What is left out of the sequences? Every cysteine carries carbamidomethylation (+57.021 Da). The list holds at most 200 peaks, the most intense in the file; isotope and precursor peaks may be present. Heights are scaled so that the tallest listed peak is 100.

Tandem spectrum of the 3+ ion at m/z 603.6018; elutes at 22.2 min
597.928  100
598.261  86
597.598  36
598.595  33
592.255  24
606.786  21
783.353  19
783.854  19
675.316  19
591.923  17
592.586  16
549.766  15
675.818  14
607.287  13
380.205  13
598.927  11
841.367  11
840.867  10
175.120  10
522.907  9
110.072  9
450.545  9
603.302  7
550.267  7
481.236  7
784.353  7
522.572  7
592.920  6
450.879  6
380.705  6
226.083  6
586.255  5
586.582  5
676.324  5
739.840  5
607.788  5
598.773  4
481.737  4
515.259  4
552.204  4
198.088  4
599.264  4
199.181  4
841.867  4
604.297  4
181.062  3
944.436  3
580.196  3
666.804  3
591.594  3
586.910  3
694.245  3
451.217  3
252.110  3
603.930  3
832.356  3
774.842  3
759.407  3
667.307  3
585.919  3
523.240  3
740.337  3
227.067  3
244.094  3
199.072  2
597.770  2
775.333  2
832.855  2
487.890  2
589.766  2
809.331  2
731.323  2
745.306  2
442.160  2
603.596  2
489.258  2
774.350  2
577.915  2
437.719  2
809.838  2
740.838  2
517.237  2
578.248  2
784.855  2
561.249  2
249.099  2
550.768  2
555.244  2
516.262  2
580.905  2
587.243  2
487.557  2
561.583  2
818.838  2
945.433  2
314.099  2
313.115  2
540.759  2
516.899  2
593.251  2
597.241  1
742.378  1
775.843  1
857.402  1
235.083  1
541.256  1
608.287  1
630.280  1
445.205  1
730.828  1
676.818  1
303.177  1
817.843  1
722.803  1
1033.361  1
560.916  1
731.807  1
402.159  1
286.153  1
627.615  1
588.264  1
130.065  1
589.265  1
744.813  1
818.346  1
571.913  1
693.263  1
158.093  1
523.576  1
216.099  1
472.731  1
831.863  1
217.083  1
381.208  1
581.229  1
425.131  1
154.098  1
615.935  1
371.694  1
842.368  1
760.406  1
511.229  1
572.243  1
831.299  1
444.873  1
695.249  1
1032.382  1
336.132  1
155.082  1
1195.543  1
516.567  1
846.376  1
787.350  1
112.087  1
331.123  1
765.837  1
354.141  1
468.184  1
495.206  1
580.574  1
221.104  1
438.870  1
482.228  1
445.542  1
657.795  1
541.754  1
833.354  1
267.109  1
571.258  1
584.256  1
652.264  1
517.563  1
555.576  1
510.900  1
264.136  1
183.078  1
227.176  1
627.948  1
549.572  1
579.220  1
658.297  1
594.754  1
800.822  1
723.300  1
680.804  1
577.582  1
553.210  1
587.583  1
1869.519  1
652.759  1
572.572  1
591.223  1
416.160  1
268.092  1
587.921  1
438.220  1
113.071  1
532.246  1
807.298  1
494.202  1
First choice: QDSEHNHSDRNWQR
How sure: firm, 99%
Mods: none
Chemical formula: C72H105N29O27
Error: +5.6 ppm
Backbone bonds with an ion: 12 of 13
Source protein: Voltage-dependent L-type calcium channel subunit beta-3 (CACNB3, P54284)
Taxon: Homo sapiens
Order taken from the database: R10-N11
Peaks accounted for: 175.120 y1, 303.177 y2, 489.258 y3, 759.407 y5, 380.205 y5²⁺, 437.719 y6²⁺, 481.236 y7²⁺, 549.766 y8²⁺, 606.786 y9²⁺, 675.316 y10²⁺, 739.840 y11²⁺, 783.353 y12²⁺, 522.572 y12³⁺, 840.867 y13²⁺, 560.916 y13³⁺, 244.094 b2, 331.123 b3, 468.184 b8²⁺, 817.843 b13²⁺, 158.093 y1-NH3, 286.153 y2-NH3, 742.378 y5-NH3, 371.694 y5-NH3²⁺, 857.402 y6-NH3, 944.436 y7-NH3, 540.759 y8-H2O²⁺, 1195.543 y9-NH3, 666.804 y10-NH3²⁺, 730.828 y11-H2O²⁺, 731.323 y11-NH3²⁺, 774.350 y12-H2O²⁺, 774.842 y12-NH3²⁺, 831.863 y13-H2O²⁺, 832.356 y13-NH3²⁺, 226.083 b2-H2O, 227.067 b2-NH3, 313.115 b3-H2O, 314.099 b3-NH3, 442.160 b4-H2O, 579.220 b5-H2O, 580.196 b5-NH3, 693.263 b6-H2O, 694.245 b6-NH3, 831.299 b7-NH3, 416.160 b7-NH3²⁺, 1032.382 b9-H2O, 1033.361 b9-NH3, 652.264 b11-NH3²⁺, 744.813 b12-H2O²⁺, 745.306 b12-NH3²⁺, 809.331 b13-NH3²⁺, 216.099 a2, 597.598 parent-H2O³⁺, 597.928 parent-NH3³⁺, 603.596 parent³⁺, 199.072 int. SE-H2O, 217.083 int. SE, 249.099 int. EH-H2O, 252.110 int. HN, 267.109 int. EH, 336.132 int. SEH-H2O, 354.141 int. SEH, 110.072 H immonium, 112.087 R-NH3 immonium, 380.705 y5²⁺+i, 381.208 y5²⁺+2i, 438.220 y6²⁺+i, 481.737 y7²⁺+i, 522.907 y12³⁺+i, 523.240 y12³⁺+2i, 523.576 y12³⁺+3i, 541.256 y8-H2O²⁺+i, 541.754 y8-H2O²⁺+2i, 550.267 y8²⁺+i, 550.768 y8²⁺+2i, 561.249 y13³⁺+i, 561.583 y13³⁺+2i, 598.261 parent-NH3³⁺+i, 598.595 parent-NH3³⁺+2i, 598.927 parent-NH3³⁺+3i, 603.930 parent³⁺+i, 607.287 y9²⁺+i, 607.788 y9²⁺+2i, 608.287 y9²⁺+3i, 667.307 y10-NH3²⁺+i, 675.818 y10²⁺+i, 676.324 y10²⁺+2i, 695.249 b6-NH3+i, 740.337 y11²⁺+i, 740.838 y11²⁺+2i, 760.406 y5+i, 783.854 y12²⁺+i, 784.353 y12²⁺+2i, 784.855 y12²⁺+3i, 809.838 b13-NH3²⁺+i, 818.346 b13²⁺+i, 832.855 y13-NH3²⁺+i, 833.354 y13-NH3²⁺+2i, 841.367 y13²⁺+i, 841.867 y13²⁺+2i, 842.368 y13²⁺+3i, 945.433 y7-NH3+i

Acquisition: Species: Homo sapiens. Fragmentation method: HCD.